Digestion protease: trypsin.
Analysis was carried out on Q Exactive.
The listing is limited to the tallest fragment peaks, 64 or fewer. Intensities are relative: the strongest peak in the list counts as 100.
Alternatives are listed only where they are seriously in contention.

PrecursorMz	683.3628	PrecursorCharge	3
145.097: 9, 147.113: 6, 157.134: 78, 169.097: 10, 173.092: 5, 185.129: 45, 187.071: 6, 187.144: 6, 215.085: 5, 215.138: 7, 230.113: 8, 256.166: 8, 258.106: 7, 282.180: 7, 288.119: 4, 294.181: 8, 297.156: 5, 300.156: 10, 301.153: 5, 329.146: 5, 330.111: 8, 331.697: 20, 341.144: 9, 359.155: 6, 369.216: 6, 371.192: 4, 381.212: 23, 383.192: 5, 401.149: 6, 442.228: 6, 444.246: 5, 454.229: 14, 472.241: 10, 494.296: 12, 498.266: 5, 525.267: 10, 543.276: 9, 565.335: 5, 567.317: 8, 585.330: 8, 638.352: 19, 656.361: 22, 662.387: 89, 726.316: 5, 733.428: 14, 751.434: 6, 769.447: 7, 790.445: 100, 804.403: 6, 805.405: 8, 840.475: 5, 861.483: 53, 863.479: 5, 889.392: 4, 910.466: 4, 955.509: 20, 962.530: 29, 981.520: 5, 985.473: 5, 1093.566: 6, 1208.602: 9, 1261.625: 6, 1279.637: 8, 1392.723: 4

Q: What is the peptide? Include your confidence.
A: AIAGETILADMTAGAPALSFK - 0.99

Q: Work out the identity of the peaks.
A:
mz,ion
147.113,y1
294.181,y2
381.212,y3
494.296,y4
565.335,y5
662.387,y6
331.697,y6²⁺
733.428,y7
790.445,y8
861.483,y9
962.530,y10
1093.566,y11
1208.602,y12
1279.637,y13
1392.723,y14
185.129,b2
256.166,b3
442.228,b5
543.276,b6
656.361,b7
769.447,b8
840.475,b9
955.509,b10
1261.625,y13-H2O
525.267,b6-H2O
638.352,b7-H2O
751.434,b8-H2O
157.134,a2
145.097,internal-TA-CO
169.097,internal-AP
173.092,internal-TA
187.071,internal-GE
187.144,internal-TI-CO
215.138,internal-TI
230.113,internal-TAG
258.106,internal-AGE
282.180,internal-PAL
288.119,internal-GET
297.156,internal-AGAP
300.156,internal-LAD
301.153,internal-TAGA
359.155,internal-AGET
369.216,internal-PALS
371.192,internal-IAGE

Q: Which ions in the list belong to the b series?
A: b2, b3, b5, b6, b7, b8, b9 and b10.

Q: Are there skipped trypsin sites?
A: None present.

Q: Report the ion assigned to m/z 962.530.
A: m/z 962.530, ion y10, the last 10 residues (TAGAPALSFK), charge 1+.